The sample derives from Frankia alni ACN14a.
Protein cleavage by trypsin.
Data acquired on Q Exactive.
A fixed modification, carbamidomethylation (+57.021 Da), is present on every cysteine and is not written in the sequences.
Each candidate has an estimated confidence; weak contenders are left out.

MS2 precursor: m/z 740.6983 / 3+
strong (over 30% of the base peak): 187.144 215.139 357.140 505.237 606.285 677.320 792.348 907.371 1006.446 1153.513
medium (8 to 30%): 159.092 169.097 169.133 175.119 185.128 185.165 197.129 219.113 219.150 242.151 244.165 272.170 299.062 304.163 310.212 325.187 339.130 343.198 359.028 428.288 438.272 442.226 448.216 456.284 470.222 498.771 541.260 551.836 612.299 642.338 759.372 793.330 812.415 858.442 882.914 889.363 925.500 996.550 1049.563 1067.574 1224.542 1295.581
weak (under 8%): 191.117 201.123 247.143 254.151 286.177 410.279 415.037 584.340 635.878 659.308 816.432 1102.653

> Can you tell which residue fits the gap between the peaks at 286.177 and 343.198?
Delta = 57.021; match: glycine (G) (residue mass 57.021).

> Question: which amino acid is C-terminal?
That is glutamate (E).

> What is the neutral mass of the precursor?
With 1.00728 as the proton mass, (m/z − 1.00728) × 3 = 2219.073 Da.

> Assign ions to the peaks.
304.163 → y2
448.216 → y4
505.237 → y5
606.285 → y6
677.320 → y7
792.348 → y8
907.371 → y9
1006.446 → y10
1153.513 → y11
1224.542 → y12
1295.581 → y13
882.914 → y18^2
215.139 → b2
286.177 → b3
343.198 → b4
456.284 → b5
812.415 → b9
925.500 → b10
1067.574 → b12
659.308 → y7-18
889.363 → y9-18
197.129 → b2-18
325.187 → b4-18
438.272 → b5-18
1049.563 → b12-18
187.144 → a2
428.288 → a5
185.128 → int LA
191.117 → int AF-28
219.113 → int AF
219.150 → int FV-28
242.151 → int LAG
247.143 → int FV
357.140 → int PGSD
470.222 → int PGSDI
541.260 → int PGSDIA

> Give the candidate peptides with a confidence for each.
TLAGLPGSDIAAFVDDATGGSRE - 99%

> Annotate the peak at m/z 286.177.
What appears at m/z 286.177 is b3, namely the first 3 residues (TLA), charge 1+.

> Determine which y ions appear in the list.
y2, y4, y5, y6, y7, y8, y9, y10, y11, y12, y13 and y18.

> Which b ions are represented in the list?
b2, b3, b4, b5, b9, b10 and b12.